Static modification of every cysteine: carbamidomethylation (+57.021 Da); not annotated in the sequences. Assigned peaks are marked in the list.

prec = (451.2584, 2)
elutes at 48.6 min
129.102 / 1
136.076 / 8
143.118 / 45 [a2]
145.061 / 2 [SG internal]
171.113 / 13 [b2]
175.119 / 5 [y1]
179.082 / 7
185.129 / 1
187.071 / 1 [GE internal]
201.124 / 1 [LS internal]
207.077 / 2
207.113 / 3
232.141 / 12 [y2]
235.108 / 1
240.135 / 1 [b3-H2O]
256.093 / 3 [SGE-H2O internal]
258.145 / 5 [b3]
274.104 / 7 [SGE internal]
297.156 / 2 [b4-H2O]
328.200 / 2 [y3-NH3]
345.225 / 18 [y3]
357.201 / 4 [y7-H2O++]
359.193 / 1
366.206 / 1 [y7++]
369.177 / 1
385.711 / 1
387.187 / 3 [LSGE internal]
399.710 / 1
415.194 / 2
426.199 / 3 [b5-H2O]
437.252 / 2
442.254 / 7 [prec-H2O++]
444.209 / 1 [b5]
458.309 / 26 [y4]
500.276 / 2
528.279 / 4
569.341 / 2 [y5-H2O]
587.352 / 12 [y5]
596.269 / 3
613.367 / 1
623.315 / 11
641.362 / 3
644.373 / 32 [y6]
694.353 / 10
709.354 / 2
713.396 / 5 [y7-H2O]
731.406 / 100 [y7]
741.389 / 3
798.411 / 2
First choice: GLSGEILGR (0.99)
Molecular formula: C38H68N12O13
Monoisotopic mass: 900.5029 Da
Precursor error: -0.7 ppm
Intensity explained: 81%
Bond coverage: 7 of 8
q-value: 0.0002
Precursor neutral mass: 900.502 Da
Order not shown by the fragments: G1-L2

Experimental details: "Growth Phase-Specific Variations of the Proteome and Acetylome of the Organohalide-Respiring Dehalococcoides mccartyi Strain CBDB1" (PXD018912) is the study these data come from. The specimen is from Dehalococcoides mccartyi CBDB1. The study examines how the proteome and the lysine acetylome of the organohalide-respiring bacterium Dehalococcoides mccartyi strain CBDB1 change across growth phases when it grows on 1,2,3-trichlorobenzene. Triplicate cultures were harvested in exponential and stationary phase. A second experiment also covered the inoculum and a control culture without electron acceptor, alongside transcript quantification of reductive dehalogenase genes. Sample conditions: strain: CBDB1; material: cells; medium: carbonate-buffered synthetic medium with acetate, hydrogen and 1,2,3-trichlorobenzene. Proteins were proteolysed with trypsin.